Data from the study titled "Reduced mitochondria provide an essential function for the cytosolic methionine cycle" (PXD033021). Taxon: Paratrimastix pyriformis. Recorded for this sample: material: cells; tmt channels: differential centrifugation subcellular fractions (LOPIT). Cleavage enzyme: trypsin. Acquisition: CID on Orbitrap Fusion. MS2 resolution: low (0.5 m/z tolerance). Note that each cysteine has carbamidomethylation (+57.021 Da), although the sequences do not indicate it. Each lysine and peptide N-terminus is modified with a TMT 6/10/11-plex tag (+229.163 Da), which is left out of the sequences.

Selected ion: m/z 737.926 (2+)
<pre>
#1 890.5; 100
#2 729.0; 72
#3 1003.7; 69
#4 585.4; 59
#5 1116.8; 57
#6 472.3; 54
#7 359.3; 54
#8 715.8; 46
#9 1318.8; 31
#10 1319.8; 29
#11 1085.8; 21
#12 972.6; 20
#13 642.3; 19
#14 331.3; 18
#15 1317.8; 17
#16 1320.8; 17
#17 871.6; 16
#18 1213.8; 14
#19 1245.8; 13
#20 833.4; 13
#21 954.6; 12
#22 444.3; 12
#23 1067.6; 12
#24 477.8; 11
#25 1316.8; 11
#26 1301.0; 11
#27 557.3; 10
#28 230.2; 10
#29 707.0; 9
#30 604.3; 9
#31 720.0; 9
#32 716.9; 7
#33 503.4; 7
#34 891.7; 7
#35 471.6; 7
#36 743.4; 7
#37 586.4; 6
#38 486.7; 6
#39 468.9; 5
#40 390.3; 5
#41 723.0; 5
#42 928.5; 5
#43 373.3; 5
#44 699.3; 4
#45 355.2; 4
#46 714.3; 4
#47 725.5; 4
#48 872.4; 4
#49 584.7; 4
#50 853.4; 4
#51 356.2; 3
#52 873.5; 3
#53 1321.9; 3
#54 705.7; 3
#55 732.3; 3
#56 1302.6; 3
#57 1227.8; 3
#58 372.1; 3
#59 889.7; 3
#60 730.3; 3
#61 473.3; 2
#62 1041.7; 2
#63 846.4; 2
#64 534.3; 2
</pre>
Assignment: ELIGTQTIQSR (99%)
PTMs: only the fixed ones
Elemental formula: C60[13C]4H112N17[15N]O21
Matched intensity: 69%
Bonds covered: 9 of 10
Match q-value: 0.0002
Protein: Cysteine desulfurase (PAPYR_6160, A0ABQ8UIG4)
Taxon: Paratrimastix pyriformis
Observed mass: 1473.837 Da
Order taken from the database: S10-R11
Explained peaks:
mz,ion
890.5,y8
729.0,parent-18^2
1003.7,y9
585.4,b3
1116.8,y10
472.3,b2
359.3,b1
1085.8,b8
972.6,b7
642.3,b4
331.3,a1
871.6,b6
1213.8,b9
833.4,y7
954.6,b7-18
444.3,a2
1067.6,b8-18
557.3,a3
604.3,y5
503.4,y4
743.4,b5
390.3,y3
373.3,y3-17
714.3,y6-18
725.5,b5-18
853.4,b6-18
732.3,y6
473.3,b2+i